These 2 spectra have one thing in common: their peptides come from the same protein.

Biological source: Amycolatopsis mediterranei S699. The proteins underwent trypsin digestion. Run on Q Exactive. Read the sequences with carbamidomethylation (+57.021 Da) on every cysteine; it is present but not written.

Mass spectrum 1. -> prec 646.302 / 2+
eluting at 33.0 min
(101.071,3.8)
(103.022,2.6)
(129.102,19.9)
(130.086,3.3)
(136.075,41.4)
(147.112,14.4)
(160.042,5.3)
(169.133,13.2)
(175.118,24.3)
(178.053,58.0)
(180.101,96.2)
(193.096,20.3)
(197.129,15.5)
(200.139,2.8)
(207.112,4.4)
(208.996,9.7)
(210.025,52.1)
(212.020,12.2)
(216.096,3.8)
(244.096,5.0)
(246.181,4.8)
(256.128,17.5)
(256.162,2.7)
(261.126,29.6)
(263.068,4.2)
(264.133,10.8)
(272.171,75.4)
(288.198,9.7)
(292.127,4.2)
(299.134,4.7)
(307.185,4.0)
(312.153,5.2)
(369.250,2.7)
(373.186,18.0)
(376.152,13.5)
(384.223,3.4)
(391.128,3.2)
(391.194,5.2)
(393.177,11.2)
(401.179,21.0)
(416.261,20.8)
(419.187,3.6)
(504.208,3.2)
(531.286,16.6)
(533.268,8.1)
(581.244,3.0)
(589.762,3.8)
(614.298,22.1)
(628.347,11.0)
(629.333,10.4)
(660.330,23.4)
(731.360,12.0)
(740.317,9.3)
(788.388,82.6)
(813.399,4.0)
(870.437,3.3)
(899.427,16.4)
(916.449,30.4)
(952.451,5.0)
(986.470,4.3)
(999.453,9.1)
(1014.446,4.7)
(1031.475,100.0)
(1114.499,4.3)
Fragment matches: 175.118 = y1 +R, 288.198 = y2 +L, 416.261 = y3 +Q, 531.286 = y4 +D, 660.330 = y5 +E, 731.360 = y6 +A, 788.388 = y7 +G, 916.449 = y8 +Q, 1031.475 = y9 +D, 589.762 = y10(2+) +M[Oxidation], 261.126 = b2 +LM[Oxidation], 376.152 = b3 +D, 504.208 = b4 +Q, 899.427 = y8-17, 1014.446 = y9-17, 581.244 = y10-17(2+), 197.129 = b2-64, 312.153 = b3-64, 614.298 = precursor-64(2+), 391.128 = M[Oxidation]DQ internal, 101.071 = immonium Q
Sequences that fit:
- LM[Oxidation]DQGAEDQLR [confident]

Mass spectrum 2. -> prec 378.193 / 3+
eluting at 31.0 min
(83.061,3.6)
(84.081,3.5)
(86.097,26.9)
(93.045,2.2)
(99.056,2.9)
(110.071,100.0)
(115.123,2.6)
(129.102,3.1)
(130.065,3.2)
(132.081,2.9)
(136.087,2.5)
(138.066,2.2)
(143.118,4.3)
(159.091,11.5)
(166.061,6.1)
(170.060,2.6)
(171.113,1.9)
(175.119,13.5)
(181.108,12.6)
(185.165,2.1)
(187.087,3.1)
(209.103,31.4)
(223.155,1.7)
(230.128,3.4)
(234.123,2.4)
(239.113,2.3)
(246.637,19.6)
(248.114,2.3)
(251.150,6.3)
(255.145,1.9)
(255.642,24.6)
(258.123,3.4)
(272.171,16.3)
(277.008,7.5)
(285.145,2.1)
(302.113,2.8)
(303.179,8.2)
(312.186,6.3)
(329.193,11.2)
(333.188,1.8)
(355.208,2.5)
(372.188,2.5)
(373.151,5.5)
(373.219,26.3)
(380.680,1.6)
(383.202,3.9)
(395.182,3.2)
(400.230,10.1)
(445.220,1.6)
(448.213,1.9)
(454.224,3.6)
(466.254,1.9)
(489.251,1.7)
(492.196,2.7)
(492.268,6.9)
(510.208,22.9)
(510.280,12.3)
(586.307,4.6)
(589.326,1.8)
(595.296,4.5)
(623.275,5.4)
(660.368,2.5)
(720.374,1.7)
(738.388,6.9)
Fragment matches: 175.119 = y1 +R, 272.171 = y2 +P, 373.219 = y3 +T, 510.280 = y4 +H, 255.642 = y4(2+), 312.186 = y5(2+) +I, 738.388 = y6 +D, 209.103 = b2 +HA, 395.182 = b3 +W, 510.208 = b4 +D, 380.680 = b6(2+) +IH, 255.145 = y2-17, 355.208 = y3-18, 492.268 = y4-18, 246.637 = y4-18(2+), 303.179 = y5-18(2+), 720.374 = y6-18, 454.224 = y7-17(2+), 489.251 = y8-18(2+), 492.196 = b4-18, 181.108 = a2, 372.188 = precursor-18(3+), 223.155 = IH-28 internal, 230.128 = AW-28 internal, 239.113 = HT internal, 251.150 = IH internal, 258.123 = AW internal, 302.113 = WD internal, 373.151 = AWD internal, 86.097 = immonium L/I, 110.071 = immonium H, 159.091 = immonium W
Sequences that fit:
- HAWDIHTPR [confident]

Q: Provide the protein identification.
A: DNTP-hexose glycosyl transferase (RAM_03265, A0A9R0NR83).

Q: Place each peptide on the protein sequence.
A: HAWDIHTPR (156-164), LMDQGAEDQLR (165-175).

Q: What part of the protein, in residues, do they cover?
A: Residues covered: 20; residues in the protein: 403; coverage: 5%.